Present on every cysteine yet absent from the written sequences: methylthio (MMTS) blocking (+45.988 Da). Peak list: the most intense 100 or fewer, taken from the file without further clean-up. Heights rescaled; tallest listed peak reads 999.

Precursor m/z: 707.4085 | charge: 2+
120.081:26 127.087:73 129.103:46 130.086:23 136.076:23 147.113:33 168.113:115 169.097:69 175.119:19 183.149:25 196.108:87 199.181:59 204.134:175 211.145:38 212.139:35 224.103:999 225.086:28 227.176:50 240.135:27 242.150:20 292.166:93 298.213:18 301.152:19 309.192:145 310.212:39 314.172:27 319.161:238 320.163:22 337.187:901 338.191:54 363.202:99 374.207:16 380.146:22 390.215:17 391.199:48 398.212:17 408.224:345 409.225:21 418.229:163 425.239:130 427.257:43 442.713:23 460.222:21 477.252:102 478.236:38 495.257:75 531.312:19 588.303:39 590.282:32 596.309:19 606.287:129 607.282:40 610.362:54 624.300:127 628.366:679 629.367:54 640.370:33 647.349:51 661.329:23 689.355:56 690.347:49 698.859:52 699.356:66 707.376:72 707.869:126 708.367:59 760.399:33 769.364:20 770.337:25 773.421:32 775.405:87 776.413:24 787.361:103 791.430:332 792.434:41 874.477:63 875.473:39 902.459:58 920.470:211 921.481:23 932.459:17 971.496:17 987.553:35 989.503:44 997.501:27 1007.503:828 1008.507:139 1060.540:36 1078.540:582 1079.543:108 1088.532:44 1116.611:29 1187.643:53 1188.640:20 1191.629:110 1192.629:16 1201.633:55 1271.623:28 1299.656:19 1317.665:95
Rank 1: LLAELVQSSQVAR
Reliability: strong
Calculated mass: 1412.7987 Da
Explained intensity: 6%
Cleavages seen: 7 of 12
From protein: Ectonucleoside triphosphate diphosphohydrolase 8 (Entpd8, Q5DRK1)
Residues: 255-267
Neutral mass: 1412.802 Da
Residues the ladder does not order: S8-A12
Peak identities: 175.119: y1, 199.181: a2, 227.176: b2, 298.213: b3, 427.257: b4, 647.349: y6, 775.405: y7, 776.413: y7+i, 874.477: y8, 875.473: y8+i, 987.553: y9, 1116.611: y10, 1187.643: y11, 1188.640: y11+i

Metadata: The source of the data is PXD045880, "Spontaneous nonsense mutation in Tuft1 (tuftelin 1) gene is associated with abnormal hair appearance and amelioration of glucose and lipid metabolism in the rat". organism=Rattus norvegicus. The study asks how a spontaneous nonsense mutation in the Tuft1 gene, found in the BXH6 recombinant inbred rat strain, affects glucose and lipid metabolism. Liver proteomes of four wild-type and four Tuft1 mutant BXH6 rats were compared by label-free DDA proteomics. Proteins were cut into peptides with trypsin. The mass spectrometer used was Orbitrap Exploris 480, with HCD as the fragmentation method.